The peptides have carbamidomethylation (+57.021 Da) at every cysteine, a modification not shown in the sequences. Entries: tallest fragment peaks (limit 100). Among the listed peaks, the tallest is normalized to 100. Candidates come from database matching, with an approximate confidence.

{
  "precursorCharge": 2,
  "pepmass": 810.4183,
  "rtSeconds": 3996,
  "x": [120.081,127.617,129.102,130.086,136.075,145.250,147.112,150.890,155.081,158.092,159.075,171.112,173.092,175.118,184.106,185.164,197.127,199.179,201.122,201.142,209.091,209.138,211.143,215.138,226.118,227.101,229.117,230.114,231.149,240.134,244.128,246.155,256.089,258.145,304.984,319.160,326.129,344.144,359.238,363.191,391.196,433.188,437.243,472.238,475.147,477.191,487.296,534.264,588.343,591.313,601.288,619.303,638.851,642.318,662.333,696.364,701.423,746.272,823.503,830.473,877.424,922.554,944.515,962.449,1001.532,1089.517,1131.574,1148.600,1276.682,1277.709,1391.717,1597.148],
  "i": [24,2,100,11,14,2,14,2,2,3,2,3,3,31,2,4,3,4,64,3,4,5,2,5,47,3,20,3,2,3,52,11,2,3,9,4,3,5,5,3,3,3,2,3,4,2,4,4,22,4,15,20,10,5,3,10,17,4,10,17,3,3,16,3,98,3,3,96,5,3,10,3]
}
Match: DIDKFGNEITQLAR (secure)
Monoisotopic mass: 1618.8315 Da
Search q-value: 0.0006
Observed mass: 1618.822 Da
Assigned peaks: 120.081 [imm. F], 158.092 [y1-NH3], 175.118 [y1], 197.127 [int(IT-H2O)], 201.122 [a2], 215.138 [int(IT)], 229.117 [b2], 230.114 [int(TQ)], 244.128 [int(DK)], 246.155 [y2], 344.144 [b3], 359.238 [y3], 391.196 [int(DKF)], 472.238 [b4], 487.296 [y4], 588.343 [y5], 591.313 [a5], 619.303 [b5], 638.851 [y11 2+], 696.364 [y12 2+], 701.423 [y6], 830.473 [y7], 944.515 [y8], 1001.532 [y9], 1131.574 [y10-NH3], 1148.600 [y10], 1391.717 [y12]

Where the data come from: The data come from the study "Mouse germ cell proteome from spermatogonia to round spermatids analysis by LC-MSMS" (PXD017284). Organism of origin: Mus musculus. Peptides were produced with trypsin as the protease. The spectra come from Q Exactive HF, and fragmentation was by HCD.